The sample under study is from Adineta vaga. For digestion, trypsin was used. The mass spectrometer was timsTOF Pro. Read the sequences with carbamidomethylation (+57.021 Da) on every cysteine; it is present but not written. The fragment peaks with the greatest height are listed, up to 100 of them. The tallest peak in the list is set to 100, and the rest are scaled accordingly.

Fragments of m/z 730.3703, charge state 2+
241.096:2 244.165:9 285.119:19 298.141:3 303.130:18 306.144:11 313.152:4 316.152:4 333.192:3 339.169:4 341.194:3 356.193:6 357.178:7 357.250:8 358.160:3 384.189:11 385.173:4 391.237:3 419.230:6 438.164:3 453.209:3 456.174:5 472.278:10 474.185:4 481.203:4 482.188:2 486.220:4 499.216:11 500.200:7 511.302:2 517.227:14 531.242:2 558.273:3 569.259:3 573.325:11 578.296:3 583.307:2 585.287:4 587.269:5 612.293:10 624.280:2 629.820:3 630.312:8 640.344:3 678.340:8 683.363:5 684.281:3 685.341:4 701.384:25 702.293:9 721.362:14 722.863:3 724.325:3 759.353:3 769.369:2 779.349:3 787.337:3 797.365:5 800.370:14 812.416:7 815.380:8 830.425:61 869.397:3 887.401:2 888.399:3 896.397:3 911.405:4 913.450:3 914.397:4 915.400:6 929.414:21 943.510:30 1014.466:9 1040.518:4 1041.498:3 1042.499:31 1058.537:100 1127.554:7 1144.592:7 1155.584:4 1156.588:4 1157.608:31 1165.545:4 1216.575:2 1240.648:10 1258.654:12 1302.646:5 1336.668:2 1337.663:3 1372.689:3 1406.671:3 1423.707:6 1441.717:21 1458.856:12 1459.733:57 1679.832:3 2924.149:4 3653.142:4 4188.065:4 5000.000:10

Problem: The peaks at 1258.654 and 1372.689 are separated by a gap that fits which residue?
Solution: Observed 114.035, residue mass 114.043, matched to asparagine (N).

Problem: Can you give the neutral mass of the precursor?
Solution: First m/z − 1.00728, then × 2: 1458.726 Da.

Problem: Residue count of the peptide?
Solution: A total of 13 residues.

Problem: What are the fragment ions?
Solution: 244.165 (y2) | 357.250 (y3) | 472.278 (y4) | 573.325 (y5) | 701.384 (y6) | 830.425 (y7) | 943.510 (y8) | 1058.537 (y9) | 1157.608 (y10) | 1258.654 (y11) | 1372.689 (y12) | 303.130 (b3) | 517.227 (b5) | 630.312 (b6) | 759.353 (b7) | 1216.575 (b11) | 812.416 (y7-H2O) | 1040.518 (y9-H2O) | 1240.648 (y11-H2O) | 678.340 (y12-NH3 2+) | 285.119 (b3-H2O) | 384.189 (b4-H2O) | 385.173 (b4-NH3) | 499.216 (b5-H2O) | 500.200 (b5-NH3) | 612.293 (b6-H2O) | 869.397 (b8-H2O) | 721.362 (precursor-H2O 2+) | 1459.733 (precursor) | 298.141 (internal TVD-H2O) | 316.152 (internal TVD) | 358.160 (internal DIE) | 474.185 (internal EQTD) | 486.220 (internal DIEQ)

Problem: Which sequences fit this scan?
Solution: SNTVDIEQTDLPK - 99%

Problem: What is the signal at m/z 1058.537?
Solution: The annotation at m/z 1058.537 is y9, which stands for the last 9 residues (DIEQTDLPK), charge 1+.

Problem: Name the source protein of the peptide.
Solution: VWFA domain-containing protein (EDS130_LOCUS18120, A0A814LF33, Adineta ricciae), residues 122 to 134; the same sequence is also encoded elsewhere (other genes: 1).

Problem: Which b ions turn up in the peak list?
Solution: b3, b5, b6, b7 and b11.

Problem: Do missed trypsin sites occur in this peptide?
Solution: Zero missed sites.